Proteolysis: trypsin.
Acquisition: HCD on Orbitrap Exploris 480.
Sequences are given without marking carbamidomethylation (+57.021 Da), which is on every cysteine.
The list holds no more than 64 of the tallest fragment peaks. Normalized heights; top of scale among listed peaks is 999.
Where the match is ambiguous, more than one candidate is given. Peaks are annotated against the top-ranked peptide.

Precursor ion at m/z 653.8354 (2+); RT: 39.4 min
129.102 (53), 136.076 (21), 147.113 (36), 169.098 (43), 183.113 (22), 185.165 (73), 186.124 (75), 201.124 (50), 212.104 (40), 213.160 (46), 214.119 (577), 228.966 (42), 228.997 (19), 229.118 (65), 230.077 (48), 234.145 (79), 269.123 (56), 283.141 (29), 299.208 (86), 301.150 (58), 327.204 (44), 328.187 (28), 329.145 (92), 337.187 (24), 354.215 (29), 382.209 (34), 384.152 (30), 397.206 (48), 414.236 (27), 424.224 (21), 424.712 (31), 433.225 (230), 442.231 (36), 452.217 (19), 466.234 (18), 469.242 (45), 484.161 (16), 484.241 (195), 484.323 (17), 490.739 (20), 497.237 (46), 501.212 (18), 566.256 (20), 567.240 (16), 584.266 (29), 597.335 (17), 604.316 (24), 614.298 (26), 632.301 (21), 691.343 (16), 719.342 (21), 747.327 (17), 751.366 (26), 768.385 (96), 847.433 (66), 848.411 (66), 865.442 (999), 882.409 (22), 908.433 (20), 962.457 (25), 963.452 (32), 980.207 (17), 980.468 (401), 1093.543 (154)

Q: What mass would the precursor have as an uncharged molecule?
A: Applying (m/z − 1.00728) × 2 yields 1305.656 Da.

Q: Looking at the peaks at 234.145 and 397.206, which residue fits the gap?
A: That is a gap of 163.061, so it matches tyrosine (Y) (residue mass 163.063).

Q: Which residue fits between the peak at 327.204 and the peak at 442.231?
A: The match is aspartate (D): gap 115.027, residue mass 115.027.

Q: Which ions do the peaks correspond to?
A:
129.102,y1-H2O
136.076,Y immonium
147.113,y1
183.113,int. LS-H2O
185.165,int. VI-CO
186.124,a3
201.124,int. LS
212.104,int. PN
213.160,int. VI
214.119,b3
229.118,int. ID
234.145,y2
269.123,int. PNG
299.208,a4
327.204,b4
328.187,int. VID
382.209,int. PNGL
384.152,int. DPNG
397.206,y3
414.236,a5
424.224,b5-H2O
424.712,y8-NH3²⁺
433.225,y8²⁺
442.231,b5
466.234,y4-H2O
469.242,int. PNGLS
484.241,y4
490.739,y9²⁺
632.301,int. PNGLSY
751.366,y7-NH3
768.385,y7
847.433,y8-H2O
848.411,y8-NH3
865.442,y8
962.457,y9-H2O
963.452,y9-NH3
980.468,y9
1093.543,y10

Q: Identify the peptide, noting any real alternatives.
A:
#1 GGVIDPNGLSYSK, probability 99%

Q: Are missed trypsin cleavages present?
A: Zero missed sites.

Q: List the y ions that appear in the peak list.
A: y1, y2, y3, y4, y7, y8, y9 and y10.

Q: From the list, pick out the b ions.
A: b3, b4 and b5.